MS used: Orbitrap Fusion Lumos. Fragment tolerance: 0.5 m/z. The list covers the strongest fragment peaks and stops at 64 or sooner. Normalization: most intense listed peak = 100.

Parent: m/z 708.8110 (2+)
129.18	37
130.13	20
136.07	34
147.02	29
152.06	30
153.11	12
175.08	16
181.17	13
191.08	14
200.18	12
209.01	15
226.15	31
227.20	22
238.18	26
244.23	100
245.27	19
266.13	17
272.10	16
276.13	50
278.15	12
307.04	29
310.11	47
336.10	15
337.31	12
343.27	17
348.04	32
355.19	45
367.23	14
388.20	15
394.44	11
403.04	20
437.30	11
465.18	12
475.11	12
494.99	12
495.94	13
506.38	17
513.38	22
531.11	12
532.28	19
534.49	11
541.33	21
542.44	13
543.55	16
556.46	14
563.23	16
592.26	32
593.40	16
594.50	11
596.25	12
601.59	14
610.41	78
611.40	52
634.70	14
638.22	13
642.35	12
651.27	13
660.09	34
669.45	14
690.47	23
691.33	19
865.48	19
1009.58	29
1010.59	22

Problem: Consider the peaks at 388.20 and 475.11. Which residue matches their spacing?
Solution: The distance between the peaks is 86.91, which fits the residue mass of serine (S), 87.03.

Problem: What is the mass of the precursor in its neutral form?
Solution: M = (m/z − 1.00728) × 2 = 1415.607 Da.

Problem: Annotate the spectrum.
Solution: 129.18 = y1-H2O | 147.02 = y1 | 181.17 = b2-H3PO4 | 310.11 = b3-H3PO4 | 367.23 = b4-H3PO4 | 388.20 = y4 | 394.44 = b8-H3PO4 2+ | 465.18 = b4 | 475.11 = y5 | 532.28 = y6 | 592.26 = b12 2+ | 660.09 = prec-H3PO4 2+ | 669.45 = y7 | 865.48 = y9 | 1009.58 = y11 | 1010.59 = y11 M+1

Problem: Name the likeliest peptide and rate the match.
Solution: T[Phospho]PEGSPVHGSGPSK
Assignment confidence: very high

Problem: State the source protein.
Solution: Adenomatous polyposis coli protein 2 (Apc2, Q9Z1K7), residues 104 to 117.

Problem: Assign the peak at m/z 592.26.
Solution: The peak at m/z 592.26 belongs to b12 2+, i.e. the first 12 residues (TPEGSPVHGSGP), charge 2+.